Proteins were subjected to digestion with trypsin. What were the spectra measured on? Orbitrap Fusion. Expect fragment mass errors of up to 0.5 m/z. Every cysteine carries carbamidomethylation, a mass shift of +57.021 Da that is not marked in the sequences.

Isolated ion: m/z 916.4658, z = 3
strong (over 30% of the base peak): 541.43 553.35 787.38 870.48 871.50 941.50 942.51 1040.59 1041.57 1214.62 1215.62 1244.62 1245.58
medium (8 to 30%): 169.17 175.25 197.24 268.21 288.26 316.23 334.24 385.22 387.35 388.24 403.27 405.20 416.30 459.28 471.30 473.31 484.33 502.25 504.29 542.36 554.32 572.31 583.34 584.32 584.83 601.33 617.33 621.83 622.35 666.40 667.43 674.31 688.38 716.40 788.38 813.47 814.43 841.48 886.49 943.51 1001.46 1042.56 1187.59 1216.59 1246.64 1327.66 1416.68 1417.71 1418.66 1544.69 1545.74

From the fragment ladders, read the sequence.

Precursor: m/z 916.4658; charge: 3+; neutral mass: 2746.376 Da.

y ladder, read from the C-terminal end, beginning with water plus a proton (19.018):
y1 175.25: +156.23 = R
y2 288.26: +113.01 = L/I
y3 416.30: +128.04 = K/Q
y4 553.35: +137.05 = H
y5 666.40: +113.05 = L/I
y6 813.47: +147.07 = F
y7 870.48: +57.01 = G
y8 941.50: +71.02 = A
y9 1040.59: +99.09 = V
y10 1187.59: +147.00 = F
y11 1244.62: +57.03 = G
y13 1416.68: +172.06 = a gap (could be A + T, or D + G, in either order)
y 1544.69: +128.01 = a gap (could be K/Q, or A + G, in either order)
From the final y ion to the full peptide (MH+): 1202.69 = an unassigned stretch

b-ion series, N-terminus onward, starting at 1.007 (a proton):
b2 197.24: +196.23 = a gap (could be P + V, in either order)
b3 268.21: +70.97 = A
b5 502.25: +234.04 = a gap (could be A + Y, or F + S, or H + P, or M(+15.99) + S, in either order)
b6 601.33: +99.08 = V
b7 716.40: +115.07 = D
b8 787.38: +70.98 = A
b9 886.49: +99.11 = V
b10 1001.46: +114.97 = D

b 1001.46 plus y 1544.69 differs from the neutral mass plus two protons by 202.24 = a gap (could be A + M, or D + S, or T + T, in either order)

Together the steps give [196.23 Da]A[234.04 Da]VDAVD[202.24 Da][128.01 Da][172.06 Da]GFVAGFLH(K/Q)LR, with each open stretch written as its mass. Each L may be isoleucine.

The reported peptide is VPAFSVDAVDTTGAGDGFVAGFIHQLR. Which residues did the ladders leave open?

VP weighs 196.121, for the gap of 196.23.
FS weighs 234.100, for the gap of 234.04.
TT weighs 202.095, for the gap of 202.24.
GA weighs 128.059, for the gap of 128.01.
GD weighs 172.048, for the gap of 172.06.
Total: 2746.371 Da calculated, 2746.376 Da from the precursor.

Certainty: 99%
Peaks accounted for: a2 at 169.17, y1 at 175.25, b2 at 197.24, b3 at 268.21, y2 at 288.26, y3 at 416.30, y8^2+ at 471.30, b5-18 at 484.33, b5 at 502.25, y4 at 553.35, y4 13C at 554.32, b6-18 at 583.34, b6 at 601.33, b13-18^2+ at 621.83, y5 at 666.40, y5 13C at 667.43, a7 at 688.38, b7 at 716.40, b8 at 787.38, b8 13C at 788.38, y6 at 813.47, y6 13C at 814.43, y7 at 870.48, y7 13C at 871.50, b9 at 886.49, y8 at 941.50, y8 13C at 942.51, b10 at 1001.46, y9 at 1040.59, y10 at 1187.59, y11 at 1244.62, y11 13C at 1245.58, y13 at 1416.68, y15 at 1544.69, y15 13C at 1545.74